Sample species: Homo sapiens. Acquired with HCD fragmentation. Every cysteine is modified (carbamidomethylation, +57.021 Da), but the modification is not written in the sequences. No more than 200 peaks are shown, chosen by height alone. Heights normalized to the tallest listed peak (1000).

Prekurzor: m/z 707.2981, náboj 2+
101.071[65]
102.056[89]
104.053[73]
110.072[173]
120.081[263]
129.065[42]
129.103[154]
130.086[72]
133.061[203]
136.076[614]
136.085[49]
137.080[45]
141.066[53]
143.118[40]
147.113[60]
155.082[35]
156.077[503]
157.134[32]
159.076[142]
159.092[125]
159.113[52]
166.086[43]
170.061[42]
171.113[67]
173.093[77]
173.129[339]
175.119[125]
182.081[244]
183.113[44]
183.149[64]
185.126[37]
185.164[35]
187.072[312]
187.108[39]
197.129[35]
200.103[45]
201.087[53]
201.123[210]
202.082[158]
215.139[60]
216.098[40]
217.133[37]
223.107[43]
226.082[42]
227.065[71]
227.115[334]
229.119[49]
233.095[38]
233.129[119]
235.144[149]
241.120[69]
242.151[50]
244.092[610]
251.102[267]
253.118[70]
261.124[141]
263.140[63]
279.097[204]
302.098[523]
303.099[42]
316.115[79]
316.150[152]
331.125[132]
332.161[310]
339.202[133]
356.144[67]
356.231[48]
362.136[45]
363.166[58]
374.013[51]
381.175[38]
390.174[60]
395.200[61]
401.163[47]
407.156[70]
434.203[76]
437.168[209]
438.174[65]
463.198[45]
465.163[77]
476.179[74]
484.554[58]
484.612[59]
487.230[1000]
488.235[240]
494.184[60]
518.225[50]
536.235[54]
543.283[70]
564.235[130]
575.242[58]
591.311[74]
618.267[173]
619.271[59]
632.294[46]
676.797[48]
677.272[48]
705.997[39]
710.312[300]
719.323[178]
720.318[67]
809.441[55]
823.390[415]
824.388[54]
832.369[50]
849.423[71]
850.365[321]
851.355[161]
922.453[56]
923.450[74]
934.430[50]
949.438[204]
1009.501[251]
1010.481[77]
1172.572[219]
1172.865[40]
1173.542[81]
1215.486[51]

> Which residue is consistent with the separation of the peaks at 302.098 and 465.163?
gap=163.065; residue=tyrosine (Y); residue mass=163.063

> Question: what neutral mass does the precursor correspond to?
Evaluating 2 × (m/z − 1.00728) gives 1412.582 Da.

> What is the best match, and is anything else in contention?
GEDYVMTMPYAH
Estimated probability: 99%
Other possibilities: none

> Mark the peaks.
102.056: immonium E, 104.053: immonium M, 110.072: immonium H, 136.076: immonium Y, 137.080: immonium Y isotope, 156.077: y1, 159.076: a2, 187.072: b2, 227.115: y2, 302.098: b3, 303.099: b3 isotope, 332.161: internal PYA, 390.174: y3, 437.168: a4, 438.174: a4 isotope, 465.163: b4, 487.230: y4, 488.235: y4 isotope, 536.235: a5, 564.235: b5, 618.267: y5, 619.271: y5 isotope, 677.272: b6-18, 719.323: y6, 850.365: y7, 949.438: y8

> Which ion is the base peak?
m/z 487.230 corresponds to y4, i.e. the last 4 residues (PYAH), charge 1+.